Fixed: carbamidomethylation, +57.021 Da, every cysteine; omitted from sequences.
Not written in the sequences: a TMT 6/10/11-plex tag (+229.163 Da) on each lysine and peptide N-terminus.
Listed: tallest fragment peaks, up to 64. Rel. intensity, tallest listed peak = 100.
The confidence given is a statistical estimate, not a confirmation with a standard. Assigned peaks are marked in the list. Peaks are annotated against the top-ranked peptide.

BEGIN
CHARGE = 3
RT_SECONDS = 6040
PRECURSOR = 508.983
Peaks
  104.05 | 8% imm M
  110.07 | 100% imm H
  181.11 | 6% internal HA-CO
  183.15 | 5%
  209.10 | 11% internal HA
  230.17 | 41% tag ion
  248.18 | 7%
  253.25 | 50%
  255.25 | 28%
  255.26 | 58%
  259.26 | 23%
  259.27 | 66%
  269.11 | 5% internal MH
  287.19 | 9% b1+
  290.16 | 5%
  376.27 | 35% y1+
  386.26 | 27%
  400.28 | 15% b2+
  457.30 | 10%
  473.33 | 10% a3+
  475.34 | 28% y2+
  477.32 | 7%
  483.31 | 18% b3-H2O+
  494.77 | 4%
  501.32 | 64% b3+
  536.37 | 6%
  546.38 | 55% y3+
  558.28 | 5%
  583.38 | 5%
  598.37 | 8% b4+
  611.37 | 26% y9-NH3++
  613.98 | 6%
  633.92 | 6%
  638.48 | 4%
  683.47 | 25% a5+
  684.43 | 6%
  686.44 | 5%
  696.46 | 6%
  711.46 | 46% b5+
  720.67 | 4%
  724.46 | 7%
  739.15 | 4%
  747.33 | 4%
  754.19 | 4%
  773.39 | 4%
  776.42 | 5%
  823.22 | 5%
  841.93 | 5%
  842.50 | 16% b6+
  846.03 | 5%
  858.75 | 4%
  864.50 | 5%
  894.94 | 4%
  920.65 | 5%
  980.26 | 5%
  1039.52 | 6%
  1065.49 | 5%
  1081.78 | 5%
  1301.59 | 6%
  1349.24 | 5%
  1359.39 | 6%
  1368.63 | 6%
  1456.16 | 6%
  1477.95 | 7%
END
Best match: GLTPLMHAVK
Reliability: very high
Could also be: none in contention
Modified residues: only the fixed ones; Share of listed intensity explained: 53%; Backbone bonds with an ion: 9 of 9; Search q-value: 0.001; Taxon: Mytilus galloprovincialis; Observed mass: 1523.927 Da

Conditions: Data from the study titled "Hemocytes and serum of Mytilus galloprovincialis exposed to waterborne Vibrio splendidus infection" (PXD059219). This one is from Mytilus galloprovincialis. Recorded for this sample: run type: fraction series; material: hemocytes; tmt mix: 5 control and 5 Vibrio splendidus infected pools; fraction: high pH fraction 8. Digestion protease: trypsin. MS/MS acquired on LTQ Orbitrap Elite.